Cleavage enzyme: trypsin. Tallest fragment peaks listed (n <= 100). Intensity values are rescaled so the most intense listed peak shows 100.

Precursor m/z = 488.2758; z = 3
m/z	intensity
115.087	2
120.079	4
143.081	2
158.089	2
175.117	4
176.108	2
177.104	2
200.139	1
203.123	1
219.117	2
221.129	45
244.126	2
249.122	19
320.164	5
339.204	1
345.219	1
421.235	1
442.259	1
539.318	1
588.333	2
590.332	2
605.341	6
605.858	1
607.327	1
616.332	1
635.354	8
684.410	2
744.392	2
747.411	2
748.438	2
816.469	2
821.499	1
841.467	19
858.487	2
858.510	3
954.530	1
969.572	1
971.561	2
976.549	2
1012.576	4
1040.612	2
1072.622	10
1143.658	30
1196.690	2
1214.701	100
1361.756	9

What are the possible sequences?
TFAATIPRPFSVR
P(correct): 99%

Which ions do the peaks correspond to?
115.09 int(AA-CO) | 120.08 imm. F | 143.08 int(AA) | 158.09 y1-NH3+ | 175.12 y1+ | 221.13 a2+ | 244.13 int(AAT) | 249.12 b2+ | 320.16 b3+ | 421.24 b8-NH3++ | 605.34 b6+ | 744.39 y6-NH3+ | 841.47 b8-NH3+ | 858.49 b8+ | 954.53 y8-NH3+ | 971.56 y8+ | 1072.62 y9+ | 1143.66 y10+ | 1196.69 y11-H2O+ | 1214.70 y11+ | 1361.76 y12+

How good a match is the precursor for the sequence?
The computed m/z is 488.2770; the error is therefore -2.5 ppm.

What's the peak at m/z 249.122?
The signal at m/z 249.122 is annotated b2+: the first 2 residues (TF), charge 1+.

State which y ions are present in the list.
y1, y8, y9, y10, y11 and y12.